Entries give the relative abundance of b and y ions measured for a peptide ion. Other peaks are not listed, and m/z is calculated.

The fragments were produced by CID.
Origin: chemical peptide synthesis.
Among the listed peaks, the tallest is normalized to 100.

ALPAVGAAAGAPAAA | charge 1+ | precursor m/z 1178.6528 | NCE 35
528.278 [1] "y7"
580.345 [2] "b7"
651.382 [4] "b8"
722.420 [9] "b9"
727.373 [1] "y10"
779.441 [14] "b10"
826.442 [2] "y11"
850.478 [100] "b11"
947.531 [2] "b12"
994.532 [11] "y13"
1018.568 [7] "b13"
1089.605 [32] "b14"
1107.616 [1] "y14"

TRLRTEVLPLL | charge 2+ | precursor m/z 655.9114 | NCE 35
245.186 [5] "y2"
258.156 [5] "b2"
314.698 [3] "b5^2"
342.239 [28] "y3"
371.240 [7] "b3"
379.219 [23] "b6^2"
428.754 [18] "b7^2"
455.323 [11] "y4"
470.795 [3] "y8^2"
485.296 [47] "b8^2"
527.341 [8] "b4"
533.822 [31] "b9^2"
554.391 [22] "y5"
590.364 [100] "b10^2"
605.388 [11] "y10^2"
628.389 [24] "b5"
757.432 [5] "b6"
784.482 [3] "y7"
856.500 [7] "b7"
940.583 [4] "y8"
969.584 [22] "b8"
1053.667 [16] "y9"
1066.637 [7] "b9"
1179.721 [3] "b10"

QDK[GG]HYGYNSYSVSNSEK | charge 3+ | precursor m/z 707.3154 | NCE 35
244.093 [2] "b2"
363.187 [3] "y3"
375.685 [1] "y7^2"
457.217 [4] "y8^2"
477.230 [8] "y4"
486.231 [4] "b3"
500.733 [2] "y9^2"
503.723 [2] "b7^2"
557.754 [4] "y10^2"
560.744 [3] "b8^2"
564.262 [43] "y5"
604.260 [8] "b9^2"
623.290 [3] "b4"
639.286 [2] "y11^2"
663.331 [61] "y6"
667.797 [21] "y12^2"
685.792 [20] "b10^2"
729.308 [4] "b11^2"
749.328 [8] "y13^2"
750.363 [100] "y7"
778.842 [6] "b12^2"
817.858 [2] "y14^2"
822.358 [4] "b13^2"
843.374 [2] "b6"
879.379 [1] "b14^2"
913.426 [33] "y8"
938.927 [10] "y15^2"
987.417 [3] "b16^2"
996.440 [5] "y16^2"
1000.458 [21] "y9"
1006.438 [2] "b7"
1114.501 [8] "y10"
1277.564 [1] "y11"
1334.586 [1] "y12"

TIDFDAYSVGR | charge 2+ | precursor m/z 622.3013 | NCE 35
215.139 [16] "b2"
232.140 [8] "y2"
330.166 [12] "b3"
331.209 [8] "y3"
418.241 [28] "y4"
477.234 [6] "b4"
515.235 [2] "y9^2"
571.777 [2] "y10^2"
581.304 [24] "y5"
592.261 [10] "b5"
652.341 [16] "y6"
663.298 [6] "b6"
767.368 [24] "y7"
826.362 [8] "b7"
913.394 [3] "b8"
914.437 [19] "y8"
1012.462 [4] "b9"
1029.464 [100] "y9"
1069.484 [2] "b10"

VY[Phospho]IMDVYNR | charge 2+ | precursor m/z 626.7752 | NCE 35
289.162 [9] "y2"
343.105 [69] "b2"
452.225 [75] "y3"
455.726 [1] "y7^2"
456.189 [54] "b3"
551.294 [42] "y4"
577.241 [4] "y8^2"
587.230 [35] "b4"
666.321 [74] "y5"
702.257 [29] "b5"
797.361 [65] "y6"
801.325 [31] "b6"
910.445 [100] "y7"
964.389 [7] "b7"
1078.432 [6] "b8"
1153.475 [11] "y8"

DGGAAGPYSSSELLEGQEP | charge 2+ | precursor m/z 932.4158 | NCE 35
301.114 [3] "b4"
372.151 [9] "b5"
373.172 [3] "y3"
430.193 [12] "y4"
559.236 [15] "y5"
672.320 [21] "y6"
689.289 [15] "b8"
776.321 [18] "b9"
785.404 [30] "y7"
863.353 [9] "b10"
914.447 [100] "y8"
1079.428 [18] "b12"
1088.511 [9] "y10"
1175.543 [12] "y11"
1192.512 [12] "b13"
1305.596 [58] "b14"
1434.638 [48] "b15"
1435.659 [18] "y13"
1492.680 [18] "y14"
1619.718 [21] "b17"
1748.797 [3] "y18"

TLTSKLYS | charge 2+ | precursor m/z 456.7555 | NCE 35
215.139 [97] "b2"
269.113 [3] "y2"
316.187 [4] "b3"
349.690 [2] "y6^2"
382.197 [2] "y3"
404.234 [6] "b7^2"
510.292 [2] "y4"
531.314 [1] "b5"
597.324 [8] "y5"
644.398 [4] "b6"
698.372 [100] "y6"
807.461 [10] "b7"

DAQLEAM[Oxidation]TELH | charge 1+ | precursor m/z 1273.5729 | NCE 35
398.203 [3] "y3"
428.214 [5] "b4"
499.251 [21] "y4"
557.257 [14] "b5"
628.294 [31] "b6"
646.286 [24] "y5"
717.324 [52] "y6"
775.329 [29] "b7"
846.366 [21] "y7"
876.377 [26] "b8"
959.450 [17] "y8"
1005.419 [76] "b9"
1087.509 [10] "y9"
1118.503 [100] "b10"
1158.546 [93] "y10"

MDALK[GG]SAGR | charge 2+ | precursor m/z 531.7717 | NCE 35
175.119 [15] "y1"
195.608 [1] "y4^2"
232.140 [17] "y2"
247.075 [20] "b2"
303.178 [17] "y3"
316.677 [9] "y5^2"
318.112 [49] "b3"
337.171 [3] "b5^2"
373.219 [17] "y6^2"
380.687 [4] "b6^2"
390.210 [100] "y4"
408.738 [60] "y7^2"
416.205 [23] "b7^2"
431.196 [28] "b4"
444.716 [10] "b8^2"
466.251 [37] "y8^2"
632.347 [83] "y5"
673.334 [57] "b5"
745.432 [25] "y6"
760.366 [11] "b6"
816.469 [26] "y7"
831.403 [12] "b7"
888.424 [7] "b8"
931.496 [9] "y8"

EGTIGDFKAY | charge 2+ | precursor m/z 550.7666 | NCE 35
182.081 [25] "y1"
187.071 [3] "b2"
253.118 [21] "y2"
288.119 [9] "b3"
381.213 [15] "y3"
401.203 [6] "b4"
407.211 [8] "y7^2"
458.225 [7] "b5"
460.230 [8] "b9^2"
486.245 [1] "y9^2"
528.282 [32] "y4"
573.251 [4] "b6"
643.309 [19] "y5"
700.330 [100] "y6"
720.320 [2] "b7"
813.414 [19] "y7"
848.415 [11] "b8"
914.462 [2] "y8"
919.452 [20] "b9"